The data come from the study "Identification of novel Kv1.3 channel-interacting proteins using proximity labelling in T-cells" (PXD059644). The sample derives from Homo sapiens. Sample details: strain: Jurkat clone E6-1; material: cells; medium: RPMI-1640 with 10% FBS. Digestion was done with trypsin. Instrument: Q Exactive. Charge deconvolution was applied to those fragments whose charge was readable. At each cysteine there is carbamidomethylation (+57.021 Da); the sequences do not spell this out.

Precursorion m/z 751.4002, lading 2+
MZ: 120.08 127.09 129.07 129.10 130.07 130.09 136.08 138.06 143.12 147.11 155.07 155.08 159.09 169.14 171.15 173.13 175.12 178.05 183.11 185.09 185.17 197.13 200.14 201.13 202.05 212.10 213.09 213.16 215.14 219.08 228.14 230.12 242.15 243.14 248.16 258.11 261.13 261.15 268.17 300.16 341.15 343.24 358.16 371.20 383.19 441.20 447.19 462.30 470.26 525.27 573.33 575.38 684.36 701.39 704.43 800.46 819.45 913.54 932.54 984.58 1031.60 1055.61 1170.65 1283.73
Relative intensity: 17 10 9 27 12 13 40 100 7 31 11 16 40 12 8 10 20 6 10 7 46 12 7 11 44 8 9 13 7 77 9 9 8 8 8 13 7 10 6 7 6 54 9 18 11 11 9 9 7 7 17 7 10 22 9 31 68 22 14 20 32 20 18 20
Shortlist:
1. AM(+15.99)LDAALVQTEPVK (0.99)
Elemental formula: C65H112N16O22S
Precursor error: +0.0 ppm
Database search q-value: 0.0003
Taxon: Homo sapiens
Residues the ladder does not order: A1-M2, T10-E11, P12-V13
Fragment assignments:
| m/z | ion |
|---|---|
| 147.11 | y1 |
| 343.24 | y3 |
| 573.33 | y5 |
| 701.39 | y6 |
| 800.46 | y7 |
| 913.54 | y8 |
| 984.58 | y9 |
| 1055.61 | y10 |
| 1170.65 | y11 |
| 1283.73 | y12 |
| 219.08 | b2 |
| 447.19 | b4 |
| 129.10 | y1-H2O |
| 130.09 | y1-NH3 |
| 684.36 | y6-NH3 |
| 155.08 | b2-CH4SO |
| 268.17 | b3-CH4SO |
| 383.19 | b4-CH4SO |
| 525.27 | b6-CH4SO |
| 258.11 | int DAA |
| 300.16 | int LDA |
| 371.20 | int LDAA |